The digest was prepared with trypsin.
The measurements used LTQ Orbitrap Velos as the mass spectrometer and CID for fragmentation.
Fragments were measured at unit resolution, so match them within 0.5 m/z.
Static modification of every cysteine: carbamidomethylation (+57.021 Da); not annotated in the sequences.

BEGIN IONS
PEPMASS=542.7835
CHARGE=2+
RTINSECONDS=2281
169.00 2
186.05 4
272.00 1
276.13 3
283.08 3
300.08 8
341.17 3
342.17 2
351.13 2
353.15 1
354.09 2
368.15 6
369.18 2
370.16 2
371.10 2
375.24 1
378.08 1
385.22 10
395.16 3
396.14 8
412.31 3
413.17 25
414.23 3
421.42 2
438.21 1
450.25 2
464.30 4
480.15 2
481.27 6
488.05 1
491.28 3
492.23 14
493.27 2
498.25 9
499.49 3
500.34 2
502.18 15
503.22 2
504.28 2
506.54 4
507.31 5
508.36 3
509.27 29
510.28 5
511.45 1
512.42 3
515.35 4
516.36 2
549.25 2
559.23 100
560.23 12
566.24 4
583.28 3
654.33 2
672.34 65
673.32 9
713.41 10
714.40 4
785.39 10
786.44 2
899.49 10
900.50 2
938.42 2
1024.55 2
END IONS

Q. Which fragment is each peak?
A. b2 at 186.05; y2 at 276.13; b3-NH3 at 283.08; b3 at 300.08; a4 at 385.22; b4-H2O at 395.16; b4-NH3 at 396.14; b4 at 413.17; b4 13C at 414.23; a5 or y9-H2O^2 at 498.25; y4 at 502.18; y4 13C at 503.22; y9^2 at 507.31; b5-NH3 at 509.27; b5-NH3 13C at 510.28; y5 at 559.23; y5 13C at 560.23; b6-NH3 at 566.24; b6 at 583.28; y6 at 672.34; y6 13C at 673.32; y7 at 785.39; y7 13C at 786.44; y8 at 899.49; y8 13C at 900.50; b9 at 938.42

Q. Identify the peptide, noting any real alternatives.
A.
1. ANNLIGPEEK (confident)

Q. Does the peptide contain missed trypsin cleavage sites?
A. No missed cleavages.

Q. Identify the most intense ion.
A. The peak at m/z 559.23 is the ion y5, which here means the last 5 residues (GPEEK), charge 1+.